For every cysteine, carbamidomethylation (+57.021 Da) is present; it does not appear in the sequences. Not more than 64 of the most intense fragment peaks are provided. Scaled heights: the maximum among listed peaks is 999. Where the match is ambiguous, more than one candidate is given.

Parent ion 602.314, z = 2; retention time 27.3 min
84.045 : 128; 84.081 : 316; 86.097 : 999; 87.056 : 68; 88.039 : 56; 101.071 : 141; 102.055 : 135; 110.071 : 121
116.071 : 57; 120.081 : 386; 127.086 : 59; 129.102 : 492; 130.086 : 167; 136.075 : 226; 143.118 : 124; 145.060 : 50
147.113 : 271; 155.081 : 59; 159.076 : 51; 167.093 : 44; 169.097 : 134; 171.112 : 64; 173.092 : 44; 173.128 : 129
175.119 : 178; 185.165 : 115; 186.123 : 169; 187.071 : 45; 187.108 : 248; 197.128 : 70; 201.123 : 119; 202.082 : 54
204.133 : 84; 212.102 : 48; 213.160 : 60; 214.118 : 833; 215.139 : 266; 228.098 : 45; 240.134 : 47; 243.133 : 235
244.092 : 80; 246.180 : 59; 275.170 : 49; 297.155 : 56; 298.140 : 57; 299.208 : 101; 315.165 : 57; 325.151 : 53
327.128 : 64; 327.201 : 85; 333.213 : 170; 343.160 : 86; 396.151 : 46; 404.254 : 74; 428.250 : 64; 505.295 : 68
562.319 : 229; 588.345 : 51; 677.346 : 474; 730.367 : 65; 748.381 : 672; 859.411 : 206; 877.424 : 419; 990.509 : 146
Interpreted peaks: 147.113 y1, 246.180 y2, 333.213 y3, 404.254 y4, 505.295 y5, 562.319 y6, 677.346 y7, 748.381 y8, 877.424 y9, 990.509 y10, 214.118 b3, 327.201 b4, 129.102 y1-H2O, 130.086 y1-NH3, 730.367 y8-H2O, 859.411 y9-H2O, 87.056 a2, 186.123 a3, 299.208 a4, 155.081 internal TA-H2O, 159.076 internal GT, 169.097 internal SV-H2O, 173.092 internal TA, 185.165 internal VL-CO, 187.071 internal AN(deam), 187.108 internal SV, 213.160 internal VL, 215.139 internal LE-CO, 243.133 internal LE, 244.092 internal AN(deam)G, 84.045 imm. E-H2O, 84.081 imm. K-NH3, 86.097 imm. L/I, 102.055 imm. E
Proposed peptide: GGVLEAN(deam)GTASVK
Match confidence: 99%
Alternatives: none
PTMs: deamidation on N7
Chemical formula: C50H86N14O20
Monoisotopic mass: 1202.6143 Da
Share of listed intensity explained: 74%
Bond coverage: 10 of 12
Protein match: Biotin carboxylase (ACC2, B7GEB5)
Location: 2049-2061
Neutral mass: 1202.613 Da
Order not shown by the fragments: G1-V3

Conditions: Material from Phaeodactylum tricornutum was analysed. The sample: material: cells. Proteolysis was carried out with trypsin. These spectra were measured on Q Exactive Plus.